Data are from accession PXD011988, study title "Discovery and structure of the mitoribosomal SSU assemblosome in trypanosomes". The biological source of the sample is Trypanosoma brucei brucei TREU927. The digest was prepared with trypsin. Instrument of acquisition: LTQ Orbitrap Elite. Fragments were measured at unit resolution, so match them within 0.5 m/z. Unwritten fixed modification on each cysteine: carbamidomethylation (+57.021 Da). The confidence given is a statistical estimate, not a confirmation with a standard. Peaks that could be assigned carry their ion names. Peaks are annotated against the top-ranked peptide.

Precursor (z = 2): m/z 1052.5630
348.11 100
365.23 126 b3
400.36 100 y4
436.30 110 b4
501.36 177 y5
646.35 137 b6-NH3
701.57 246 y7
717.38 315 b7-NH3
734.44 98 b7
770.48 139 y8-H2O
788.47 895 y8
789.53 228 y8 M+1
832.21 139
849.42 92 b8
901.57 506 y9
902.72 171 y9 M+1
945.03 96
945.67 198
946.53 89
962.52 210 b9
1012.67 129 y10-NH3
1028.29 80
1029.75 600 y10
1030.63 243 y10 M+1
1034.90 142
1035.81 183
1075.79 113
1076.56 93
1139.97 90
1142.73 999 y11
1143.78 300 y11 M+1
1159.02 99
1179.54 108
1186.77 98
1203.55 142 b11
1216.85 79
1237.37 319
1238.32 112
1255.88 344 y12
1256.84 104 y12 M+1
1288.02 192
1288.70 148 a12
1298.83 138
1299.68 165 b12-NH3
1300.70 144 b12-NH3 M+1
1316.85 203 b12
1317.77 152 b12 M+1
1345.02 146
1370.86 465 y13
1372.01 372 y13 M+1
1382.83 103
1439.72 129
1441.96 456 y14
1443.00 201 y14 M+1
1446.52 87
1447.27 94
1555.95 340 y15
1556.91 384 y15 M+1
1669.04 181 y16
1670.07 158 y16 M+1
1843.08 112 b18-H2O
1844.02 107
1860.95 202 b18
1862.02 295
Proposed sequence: CFGALNADILQISSLTGVPK (very high, 99%)
Modifications: only the fixed ones
Matched intensity: 75%
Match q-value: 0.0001
From protein: Uncharacterized protein (Tb06.26G9.580, Q587C2)
Residues: 96-115
Organism: Trypanosoma brucei
Precursor neutral mass: 2103.111 Da